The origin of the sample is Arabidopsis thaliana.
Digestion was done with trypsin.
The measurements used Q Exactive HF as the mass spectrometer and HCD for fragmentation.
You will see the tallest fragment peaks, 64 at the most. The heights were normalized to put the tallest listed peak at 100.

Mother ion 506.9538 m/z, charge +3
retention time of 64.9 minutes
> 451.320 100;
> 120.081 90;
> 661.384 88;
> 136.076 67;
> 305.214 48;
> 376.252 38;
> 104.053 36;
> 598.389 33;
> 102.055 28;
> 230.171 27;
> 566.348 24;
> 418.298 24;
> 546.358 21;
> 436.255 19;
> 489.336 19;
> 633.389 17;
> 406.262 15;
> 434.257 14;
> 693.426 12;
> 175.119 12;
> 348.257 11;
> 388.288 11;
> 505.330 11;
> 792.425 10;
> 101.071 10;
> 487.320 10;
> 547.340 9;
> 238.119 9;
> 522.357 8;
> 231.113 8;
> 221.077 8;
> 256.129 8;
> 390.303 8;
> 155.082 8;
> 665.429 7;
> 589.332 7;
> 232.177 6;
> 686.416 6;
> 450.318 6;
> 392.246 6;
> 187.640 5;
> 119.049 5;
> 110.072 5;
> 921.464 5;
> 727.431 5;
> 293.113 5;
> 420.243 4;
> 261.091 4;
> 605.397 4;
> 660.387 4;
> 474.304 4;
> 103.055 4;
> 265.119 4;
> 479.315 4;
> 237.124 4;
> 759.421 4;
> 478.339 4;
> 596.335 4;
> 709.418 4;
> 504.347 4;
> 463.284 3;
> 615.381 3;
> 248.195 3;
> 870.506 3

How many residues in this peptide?
Peptide length = 8 residues.

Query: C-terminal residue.
It is lysine (K).

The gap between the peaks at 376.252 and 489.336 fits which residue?
The residue mass of leucine or isoleucine (L/I) is 113.084, which matches the gap of 113.084.

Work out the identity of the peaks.
y1 (451.320), y2 (598.389), y3 (727.431), b1 (376.252), b2 (489.336), b3 (546.358), b4 (661.384), b5 (792.425), b6 (921.464), y3-H2O (709.418), a1 (348.257), a4 (633.389), internal-ME (261.091), imm(E) (102.055), imm(M) (104.053), imm(F) (120.081), intact tag (305.214)

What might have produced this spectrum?
(tmtpro)-AIGDMEFK(tmtpro)
Estimated confidence: very high, 99%

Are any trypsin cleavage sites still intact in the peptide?
Missed cleavages: none.

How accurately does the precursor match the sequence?
theoretical_mz=506.9542; error=-0.9 ppm.

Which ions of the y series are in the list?
y1, y2 and y3.

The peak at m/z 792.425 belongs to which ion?
The m/z 792.425 peak is b5, meaning the first 5 residues (AIGDM), charge 1+.